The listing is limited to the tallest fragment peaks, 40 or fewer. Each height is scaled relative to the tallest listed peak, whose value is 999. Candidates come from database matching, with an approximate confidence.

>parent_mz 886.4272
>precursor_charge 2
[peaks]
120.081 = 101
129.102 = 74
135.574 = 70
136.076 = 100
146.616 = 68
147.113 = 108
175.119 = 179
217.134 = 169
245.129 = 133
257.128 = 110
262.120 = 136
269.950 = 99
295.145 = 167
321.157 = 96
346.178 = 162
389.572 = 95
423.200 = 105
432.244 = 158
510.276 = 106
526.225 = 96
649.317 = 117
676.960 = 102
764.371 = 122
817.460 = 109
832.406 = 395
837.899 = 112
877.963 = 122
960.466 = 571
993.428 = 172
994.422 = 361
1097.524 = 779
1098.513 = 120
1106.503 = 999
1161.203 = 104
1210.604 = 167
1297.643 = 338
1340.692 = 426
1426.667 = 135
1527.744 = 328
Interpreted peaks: y(1) +R (175.119), y(6) (832.406), y(7) +Q (960.466), y(8) +H (1097.524), y(9) +L (1210.604), y(10) +S (1297.643), y(10)^2+ (649.317), y(11) +E (1426.667), y(12) +T (1527.744), y(12)^2+ (764.371), y(13)^2+ +F (837.899), b(2) +PF (245.129), b(3) +T (346.178), y(2)-NH3 (321.157), a(2) (217.134), imm F (120.081), imm Y (136.076)
Suggested sequence: PFTESLHQMYSLYR
Probability: 0.99
PTMs: none; Molecular formula: C81H118N20O23S; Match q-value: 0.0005; From protein: phospholipase A2 (LOC113507792, A0A7E5X028); Species: Trichoplusia ni; Observed mass: 1770.840 Da

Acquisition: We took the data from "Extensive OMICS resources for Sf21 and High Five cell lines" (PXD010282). Species listed for the study: Spodoptera frugiperda and Trichoplusia ni. Conditions of this sample: strain: High Five; material: cells; extract: tryptic peptides, high pH reversed-phase prefractionated; method: MaxQuant Andromeda peak list, HCD FTMS. The digesting enzyme was trypsin. The peak lists were processed by MaxQuant, which moves fragments of known charge to their 1+ m/z.